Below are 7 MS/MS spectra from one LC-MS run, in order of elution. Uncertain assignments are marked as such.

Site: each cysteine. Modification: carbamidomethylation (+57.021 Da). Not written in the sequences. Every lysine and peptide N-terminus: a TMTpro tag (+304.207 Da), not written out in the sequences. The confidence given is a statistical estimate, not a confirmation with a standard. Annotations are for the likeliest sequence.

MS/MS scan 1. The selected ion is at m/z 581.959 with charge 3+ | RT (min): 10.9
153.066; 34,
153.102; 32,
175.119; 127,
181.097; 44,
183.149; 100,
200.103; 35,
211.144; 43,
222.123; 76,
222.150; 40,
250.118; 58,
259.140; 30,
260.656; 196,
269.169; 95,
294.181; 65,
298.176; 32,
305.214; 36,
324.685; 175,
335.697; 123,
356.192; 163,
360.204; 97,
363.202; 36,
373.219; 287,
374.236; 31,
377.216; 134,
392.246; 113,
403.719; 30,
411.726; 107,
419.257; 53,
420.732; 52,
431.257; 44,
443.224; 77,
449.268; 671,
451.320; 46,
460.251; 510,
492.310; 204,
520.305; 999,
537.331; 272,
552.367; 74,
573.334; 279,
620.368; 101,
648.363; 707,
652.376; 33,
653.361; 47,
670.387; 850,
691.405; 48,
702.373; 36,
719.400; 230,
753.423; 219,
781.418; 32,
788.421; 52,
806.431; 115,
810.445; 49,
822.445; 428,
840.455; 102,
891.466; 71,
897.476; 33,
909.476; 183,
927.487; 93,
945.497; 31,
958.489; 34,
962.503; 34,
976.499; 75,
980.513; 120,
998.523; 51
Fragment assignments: [(175.119, "y1 +R"), (373.219, "y3 +PT"), (460.251, "y4 +S"), (573.334, "y5 +L"), (670.387, "y6 +P"), (335.697, "y6 2+"), (392.246, "b1 +S"), (449.268, "b2 +G"), (520.305, "b3 +A"), (648.363, "b4 +Q"), (719.400, "b5 +A"), (806.431, "b6 +S"), (259.140, "y2-NH3"), (356.192, "y3-NH3"), (443.224, "y4-NH3"), (652.376, "y6-H2O"), (653.361, "y6-NH3"), (753.423, "y7-H3PO4"), (377.216, "y7-H3PO4 2+"), (840.455, "y8-H3PO4"), (420.732, "y8-H3PO4 2+"), (927.487, "y9-H3PO4"), (998.523, "y10-H3PO4"), (431.257, "b2-H2O"), (702.373, "b5-NH3"), (788.421, "b6-H2O"), (976.499, "b8-H3PO4"), (492.310, "a3"), (620.368, "a4"), (691.405, "a5"), (183.149, "PL-CO internal"), (200.103, "AQ internal"), (211.144, "PL internal"), (298.176, "PLS internal"), (305.214, "cleaved tag")]
Call: SGAQASST(+79.97)PLSPTR
Estimated probability: 98%
Calculated monoisotopic mass: 1742.8525 Da
Stretches of unproven order: S7-T8, P12-T13

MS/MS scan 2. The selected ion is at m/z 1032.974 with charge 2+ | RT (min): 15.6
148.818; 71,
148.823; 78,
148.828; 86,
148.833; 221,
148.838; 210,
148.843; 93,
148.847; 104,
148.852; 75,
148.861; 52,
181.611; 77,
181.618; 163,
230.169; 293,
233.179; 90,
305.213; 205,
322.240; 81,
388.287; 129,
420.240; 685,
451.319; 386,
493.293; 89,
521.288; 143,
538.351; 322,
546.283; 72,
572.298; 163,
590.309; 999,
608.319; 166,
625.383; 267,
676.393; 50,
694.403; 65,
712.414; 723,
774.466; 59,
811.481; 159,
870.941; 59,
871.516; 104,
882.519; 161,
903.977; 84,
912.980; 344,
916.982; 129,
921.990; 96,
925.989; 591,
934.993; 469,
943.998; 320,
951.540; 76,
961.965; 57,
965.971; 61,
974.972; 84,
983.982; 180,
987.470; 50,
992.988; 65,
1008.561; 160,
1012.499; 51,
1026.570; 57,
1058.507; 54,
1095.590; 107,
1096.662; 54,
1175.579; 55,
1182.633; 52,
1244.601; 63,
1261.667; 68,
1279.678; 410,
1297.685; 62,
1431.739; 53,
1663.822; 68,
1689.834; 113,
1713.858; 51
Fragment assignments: [(451.319, "y1 +K"), (538.351, "y2 +S"), (625.383, "y3 +S"), (712.414, "y4 +S"), (811.481, "y5 +V"), (882.519, "y6 +A"), (420.240, "b1 +D"), (521.288, "b2 +T"), (694.403, "y4-H2O"), (951.540, "y7-H3PO4"), (1008.561, "y8-H3PO4"), (1095.590, "y9-H3PO4"), (1182.633, "y10-H3PO4"), (1279.678, "y11-H3PO4"), (590.309, "b3-H3PO4"), (493.293, "a2"), (983.982, "prec-H3PO4 2+"), (305.213, "cleaved tag")]
Call: DTS(+79.97)PSSGS(+79.97)AVSSSK
Estimated probability: 50%
Other candidates: DTS(+79.97)PSS(+79.97)GSAVSSSK [25%]; DTSPS(+79.97)SGS(+79.97)AVSSSK [10%]; DTS(+79.97)PS(+79.97)SGSAVSSSK [5%]

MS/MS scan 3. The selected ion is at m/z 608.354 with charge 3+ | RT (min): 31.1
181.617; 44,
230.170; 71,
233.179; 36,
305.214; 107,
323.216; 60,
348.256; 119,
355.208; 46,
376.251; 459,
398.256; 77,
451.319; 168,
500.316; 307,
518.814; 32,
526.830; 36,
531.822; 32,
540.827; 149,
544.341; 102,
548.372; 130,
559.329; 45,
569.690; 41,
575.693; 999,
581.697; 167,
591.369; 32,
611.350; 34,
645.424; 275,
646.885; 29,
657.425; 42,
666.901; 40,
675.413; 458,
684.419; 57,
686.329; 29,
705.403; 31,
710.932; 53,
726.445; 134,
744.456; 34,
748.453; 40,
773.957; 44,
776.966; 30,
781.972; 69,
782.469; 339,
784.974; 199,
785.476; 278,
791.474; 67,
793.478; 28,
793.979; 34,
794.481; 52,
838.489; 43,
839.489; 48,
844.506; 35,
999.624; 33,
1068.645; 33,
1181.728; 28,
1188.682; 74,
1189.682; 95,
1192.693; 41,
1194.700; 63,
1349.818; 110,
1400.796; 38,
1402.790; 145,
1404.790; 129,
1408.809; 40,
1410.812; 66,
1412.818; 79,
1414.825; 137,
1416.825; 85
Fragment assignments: [(451.319, "y1 +K"), (548.372, "y2 +P"), (645.424, "y3 +P"), (323.216, "y3 2+"), (999.624, "y6 +PTR"), (500.316, "y6 2+"), (376.251, "b1 +A"), (544.341, "b3 +PA"), (657.425, "b4 +L"), (1068.645, "y7-H3PO4"), (1181.728, "y8-H3PO4"), (591.369, "y8-H3PO4 2+"), (1349.818, "y10-H3PO4"), (675.413, "y10-H3PO4 2+"), (726.445, "b5-H3PO4"), (540.827, "b8-H3PO4 2+"), (348.256, "a1"), (575.693, "prec-H3PO4 3+"), (355.208, "PTR internal"), (305.214, "cleaved tag")]
Call: APALS(+79.97)PTRPPK
Estimated probability: 99%
Calculated monoisotopic mass: 1822.0363 Da
Stretches of unproven order: P2-A3, P6-R8

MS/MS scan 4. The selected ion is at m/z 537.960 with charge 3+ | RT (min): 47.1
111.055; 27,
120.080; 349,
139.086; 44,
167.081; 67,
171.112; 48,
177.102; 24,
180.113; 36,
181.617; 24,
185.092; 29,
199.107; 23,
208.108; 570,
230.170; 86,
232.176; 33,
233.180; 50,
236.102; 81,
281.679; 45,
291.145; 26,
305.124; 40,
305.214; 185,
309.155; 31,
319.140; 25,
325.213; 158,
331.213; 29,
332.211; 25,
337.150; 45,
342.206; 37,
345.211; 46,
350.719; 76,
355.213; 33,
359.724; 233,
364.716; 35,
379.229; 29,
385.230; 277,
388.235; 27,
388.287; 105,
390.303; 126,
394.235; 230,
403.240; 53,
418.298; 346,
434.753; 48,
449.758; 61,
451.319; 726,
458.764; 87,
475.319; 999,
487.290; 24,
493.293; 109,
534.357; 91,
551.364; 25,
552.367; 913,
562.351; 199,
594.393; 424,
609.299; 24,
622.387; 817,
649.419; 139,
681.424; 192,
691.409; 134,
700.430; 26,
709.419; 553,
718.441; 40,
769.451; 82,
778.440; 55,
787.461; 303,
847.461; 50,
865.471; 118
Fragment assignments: [(451.319, "y1 +K"), (552.367, "y2 +T"), (649.419, "y3 +P"), (325.213, "y3 2+"), (418.298, "b1 +L"), (475.319, "b2 +G"), (622.387, "b3 +F"), (709.419, "b4 +S"), (534.357, "y2-H2O"), (718.441, "y4-H3PO4"), (359.724, "y4-H3PO4 2+"), (403.240, "y5-H3PO4 2+"), (691.409, "b4-H2O"), (778.440, "b5-H2O"), (865.471, "b6-H3PO4"), (390.303, "a1"), (594.393, "a3"), (681.424, "a4"), (171.112, "PT-CO internal"), (199.107, "PT internal"), (120.080, "imm F"), (305.214, "cleaved tag")]
Call: LGFSSS(+79.97)PTK
Estimated probability: 98%
Calculated monoisotopic mass: 1610.8566 Da
Stretches of unproven order: S5-S6

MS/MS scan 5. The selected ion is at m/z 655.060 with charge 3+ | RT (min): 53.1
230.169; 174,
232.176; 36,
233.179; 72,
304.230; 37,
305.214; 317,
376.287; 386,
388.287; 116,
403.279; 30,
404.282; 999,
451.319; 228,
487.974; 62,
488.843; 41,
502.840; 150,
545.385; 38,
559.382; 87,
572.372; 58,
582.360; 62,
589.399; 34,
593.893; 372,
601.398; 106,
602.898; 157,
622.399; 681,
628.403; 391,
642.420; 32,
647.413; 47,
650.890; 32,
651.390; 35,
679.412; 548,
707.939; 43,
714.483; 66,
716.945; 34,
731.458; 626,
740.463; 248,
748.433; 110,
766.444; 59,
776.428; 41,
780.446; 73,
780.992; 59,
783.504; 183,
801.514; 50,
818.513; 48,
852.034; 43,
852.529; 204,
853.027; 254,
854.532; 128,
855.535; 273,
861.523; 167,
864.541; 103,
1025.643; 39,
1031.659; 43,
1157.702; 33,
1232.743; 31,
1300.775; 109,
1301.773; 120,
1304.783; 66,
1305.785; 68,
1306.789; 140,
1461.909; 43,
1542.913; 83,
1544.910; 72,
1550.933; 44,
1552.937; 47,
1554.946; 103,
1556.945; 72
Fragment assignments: [(451.319, "y1 +K"), (582.360, "y2 +M"), (679.412, "y3 +P"), (780.446, "y8 2+"), (404.282, "b1 +V"), (572.372, "b3 +PA"), (502.840, "b4 2+ +K"), (559.382, "b5 2+ +L"), (748.433, "y4-H3PO4"), (861.523, "y5-H3PO4"), (647.413, "y6-H3PO4 2+"), (1461.909, "y8-H3PO4"), (731.458, "y8-H3PO4 2+"), (593.893, "b6-H3PO4 2+"), (642.420, "b7-H3PO4 2+"), (707.939, "b8-H3PO4 2+"), (376.287, "a1"), (622.399, "prec-H3PO4 3+"), (601.398, "PAK internal"), (714.483, "PAKL internal"), (305.214, "cleaved tag")]
Call: VPAKLS(+79.97)PMK
Estimated probability: 99%
Calculated monoisotopic mass: 1962.1559 Da
Stretches of unproven order: P2-A3

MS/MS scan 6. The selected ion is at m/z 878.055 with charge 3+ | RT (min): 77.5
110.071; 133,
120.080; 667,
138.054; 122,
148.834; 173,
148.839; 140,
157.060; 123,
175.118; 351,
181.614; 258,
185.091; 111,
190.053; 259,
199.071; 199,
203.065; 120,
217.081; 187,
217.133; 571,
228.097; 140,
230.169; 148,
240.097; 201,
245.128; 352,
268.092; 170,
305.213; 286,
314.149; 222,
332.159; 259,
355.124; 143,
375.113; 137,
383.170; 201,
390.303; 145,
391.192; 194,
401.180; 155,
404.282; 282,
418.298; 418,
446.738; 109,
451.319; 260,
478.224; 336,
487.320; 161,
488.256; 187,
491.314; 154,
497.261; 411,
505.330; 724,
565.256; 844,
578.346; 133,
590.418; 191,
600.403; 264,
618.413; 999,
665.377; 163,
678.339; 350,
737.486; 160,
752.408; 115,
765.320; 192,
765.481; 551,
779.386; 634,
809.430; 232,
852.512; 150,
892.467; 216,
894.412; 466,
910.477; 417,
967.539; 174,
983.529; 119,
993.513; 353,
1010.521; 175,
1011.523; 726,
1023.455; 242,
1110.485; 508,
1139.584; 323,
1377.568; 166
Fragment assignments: [(175.118, "y1 +R"), (391.192, "y3 +SE"), (478.224, "y4 +S"), (565.256, "y5 +S"), (678.339, "y6 +L"), (779.386, "y7 +T"), (894.412, "y8 +D"), (1023.455, "y9 +E"), (1110.485, "y10 +S"), (418.298, "b1 +L"), (505.330, "b2 +S"), (618.413, "b3 +L"), (765.481, "b4 +F"), (852.512, "b5 +S"), (967.539, "b6 +D"), (1139.584, "b8 +GD"), (487.320, "b2-H2O"), (600.403, "b3-H2O"), (390.303, "a1"), (590.418, "a3"), (737.486, "a4"), (199.071, "SE-H2O internal"), (203.065, "SD internal"), (217.081, "SE internal"), (375.113, "SDGD internal"), (120.080, "imm F"), (305.213, "cleaved tag")]
Call: LSLFSDGDS(+79.97)SESEDTLSSSER
Estimated probability: 55%
Other candidates: LSLFSDGDSS(+79.97)ESEDTLSSSER [45%]

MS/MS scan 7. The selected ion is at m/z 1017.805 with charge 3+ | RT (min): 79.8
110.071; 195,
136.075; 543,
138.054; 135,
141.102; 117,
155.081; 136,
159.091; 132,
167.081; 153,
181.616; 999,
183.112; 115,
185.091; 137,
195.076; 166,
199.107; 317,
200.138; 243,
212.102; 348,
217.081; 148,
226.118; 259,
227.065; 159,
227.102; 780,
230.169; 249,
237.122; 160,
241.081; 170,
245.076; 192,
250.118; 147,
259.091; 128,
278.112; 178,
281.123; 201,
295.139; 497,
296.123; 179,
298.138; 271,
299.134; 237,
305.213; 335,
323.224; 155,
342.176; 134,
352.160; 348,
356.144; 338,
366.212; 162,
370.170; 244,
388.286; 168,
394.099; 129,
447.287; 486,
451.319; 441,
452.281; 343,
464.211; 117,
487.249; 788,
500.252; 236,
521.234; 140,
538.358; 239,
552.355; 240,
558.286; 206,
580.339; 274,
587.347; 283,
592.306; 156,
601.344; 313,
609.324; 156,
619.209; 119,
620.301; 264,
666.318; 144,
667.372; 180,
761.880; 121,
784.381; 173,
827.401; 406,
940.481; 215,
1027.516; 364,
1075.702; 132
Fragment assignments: [(487.249, "y6"), (558.286, "y7 +A"), (784.381, "y9 +PE"), (452.281, "b1 +F"), (580.339, "b2 +Q"), (667.372, "b3 +S"), (827.401, "b4 +C"), (940.481, "b5 +L"), (1027.516, "b6 +S"), (305.213, "cleaved tag")]
Call: FQSCLSPEEPAPES(+79.97)PQVPEAPGGSAV
Estimated probability: 90%
Calculated monoisotopic mass: 3050.3905 Da
Stretches of unproven order: P7-V17, P18-E19, P21-V26

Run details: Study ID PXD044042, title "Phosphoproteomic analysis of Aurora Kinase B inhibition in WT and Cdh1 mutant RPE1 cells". In terms of species, the sample is from Homo sapiens. The study asks how inhibition of Aurora kinase B with barasertib changes protein phosphorylation in wild-type and Cdh1 mutant RPE1 cells. Conditions were multiplexed with TMT16 labelling, and phosphopeptides were enriched and analysed; both runs hold the pooled labelled mix. Sample details: strain: RPE1; material: cells; tmt mix: wild type and Cdh1 mutant, barasertib and untreated. Enzymatic digestion was performed using trypsin. Recorded with HCD fragmentation (instrument: Orbitrap Eclipse).